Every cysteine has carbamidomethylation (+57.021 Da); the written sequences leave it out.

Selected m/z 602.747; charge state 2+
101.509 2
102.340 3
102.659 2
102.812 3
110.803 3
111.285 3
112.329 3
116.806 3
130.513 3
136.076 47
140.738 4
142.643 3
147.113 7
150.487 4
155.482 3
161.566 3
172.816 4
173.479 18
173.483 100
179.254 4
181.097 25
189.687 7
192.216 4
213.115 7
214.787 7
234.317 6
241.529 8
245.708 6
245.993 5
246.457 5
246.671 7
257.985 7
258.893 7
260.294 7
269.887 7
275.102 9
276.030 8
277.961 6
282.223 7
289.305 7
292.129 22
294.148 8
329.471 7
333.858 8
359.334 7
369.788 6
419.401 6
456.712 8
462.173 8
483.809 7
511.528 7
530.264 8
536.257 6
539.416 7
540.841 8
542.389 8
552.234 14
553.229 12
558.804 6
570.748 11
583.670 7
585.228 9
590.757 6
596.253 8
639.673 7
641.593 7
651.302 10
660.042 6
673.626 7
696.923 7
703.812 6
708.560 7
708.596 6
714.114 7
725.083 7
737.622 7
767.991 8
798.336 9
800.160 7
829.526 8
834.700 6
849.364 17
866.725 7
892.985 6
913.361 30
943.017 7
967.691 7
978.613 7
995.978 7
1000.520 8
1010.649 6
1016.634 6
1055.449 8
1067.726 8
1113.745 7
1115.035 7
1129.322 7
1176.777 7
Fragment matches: 147.113 (y1), 294.148 (y2), 552.234 (y4), 651.302 (y5), 798.336 (y6), 913.361 (y7), 292.129 (b2), 849.364 (y7-CH4SO), 275.102 (b2-NH3), 570.748 (parent-CH4SO++), 136.076 (Imm-Y)
Peptide: YQDM[+15.9949]VEEM[+15.9949]K
Estimated confidence: 99%
Modified residues: oxidation on M4 and oxidation on M8
Monoisotopic mass: 1203.4788 Da
Cleavages seen: 6 of 8
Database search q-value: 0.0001
Protein match: 14-3-3-like protein (erb14, Q7X7A7)
Location: 23-31
Residues the ladder does not order: Y1-Q2

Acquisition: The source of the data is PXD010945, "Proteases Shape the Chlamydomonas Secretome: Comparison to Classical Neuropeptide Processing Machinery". The analysed material came from Chlamydomonas reinhardtii. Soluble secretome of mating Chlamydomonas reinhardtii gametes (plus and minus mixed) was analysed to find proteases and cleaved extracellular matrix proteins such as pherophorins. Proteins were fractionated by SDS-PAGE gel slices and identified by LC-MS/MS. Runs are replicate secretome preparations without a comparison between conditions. Proteins were proteolysed with trypsin. MS2 spectra: HCD, acquired on Orbitrap Fusion.